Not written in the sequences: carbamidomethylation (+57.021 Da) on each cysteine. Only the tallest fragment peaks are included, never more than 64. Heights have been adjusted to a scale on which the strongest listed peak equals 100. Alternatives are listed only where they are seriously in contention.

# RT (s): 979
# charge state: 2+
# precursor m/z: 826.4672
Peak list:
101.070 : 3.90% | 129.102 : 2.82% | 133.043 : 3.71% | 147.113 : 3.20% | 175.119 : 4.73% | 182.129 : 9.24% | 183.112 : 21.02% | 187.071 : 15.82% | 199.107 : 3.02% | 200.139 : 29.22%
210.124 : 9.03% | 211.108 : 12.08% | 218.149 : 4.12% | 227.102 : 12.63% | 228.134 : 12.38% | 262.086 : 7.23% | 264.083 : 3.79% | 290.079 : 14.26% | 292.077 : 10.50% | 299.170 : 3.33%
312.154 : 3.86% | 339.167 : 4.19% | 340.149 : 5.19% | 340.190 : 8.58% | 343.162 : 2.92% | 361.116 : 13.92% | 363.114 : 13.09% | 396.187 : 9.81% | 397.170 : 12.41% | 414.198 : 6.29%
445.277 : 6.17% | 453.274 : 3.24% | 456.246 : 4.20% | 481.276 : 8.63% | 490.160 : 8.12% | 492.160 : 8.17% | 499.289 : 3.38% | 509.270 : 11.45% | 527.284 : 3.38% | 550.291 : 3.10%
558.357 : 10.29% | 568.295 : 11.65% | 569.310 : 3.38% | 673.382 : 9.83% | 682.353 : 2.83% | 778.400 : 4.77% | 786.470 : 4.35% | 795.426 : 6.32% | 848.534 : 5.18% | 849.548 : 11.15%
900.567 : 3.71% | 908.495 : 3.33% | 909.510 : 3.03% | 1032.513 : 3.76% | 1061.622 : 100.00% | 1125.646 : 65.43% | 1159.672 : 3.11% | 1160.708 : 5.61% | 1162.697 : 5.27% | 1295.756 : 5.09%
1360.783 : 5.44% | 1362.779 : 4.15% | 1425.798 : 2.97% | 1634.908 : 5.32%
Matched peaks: 147.113 (y1); 218.149 (y2); 445.277 (y4); 558.357 (y5); 673.382 (y6); 786.470 (y7); 1125.646 (y10); 1295.756 (y12); 228.134 (b2); 414.198 (b4); 527.284 (b5); 129.102 (y1-H2O); 210.124 (b2-H2O); 211.108 (b2-NH3); 339.167 (b3-H2O); 340.149 (b3-NH3); 396.187 (b4-H2O); 397.170 (b4-NH3); 509.270 (b5-H2O); 101.070 (a1); 200.139 (a2); 499.289 (a5); 299.170 (internal-NLA); 343.162 (internal-DLN); 456.246 (internal-LDLN); 568.295 (internal-PELLD)
Best match: QVEGLPELLDLNLAK
Confidence in the match: 99%
Modifications: none | Elemental formula: C74H126N18O24 | Explained intensity: 42% | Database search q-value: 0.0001 | Precursor neutral mass: 1650.920 Da | Residues whose order the peaks leave open: Q1-V2, P6-L8, N12-L13

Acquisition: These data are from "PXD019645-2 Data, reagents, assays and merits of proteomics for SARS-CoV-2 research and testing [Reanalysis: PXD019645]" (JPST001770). Protease used: trypsin. Instrument of acquisition: Orbitrap Fusion Lumos.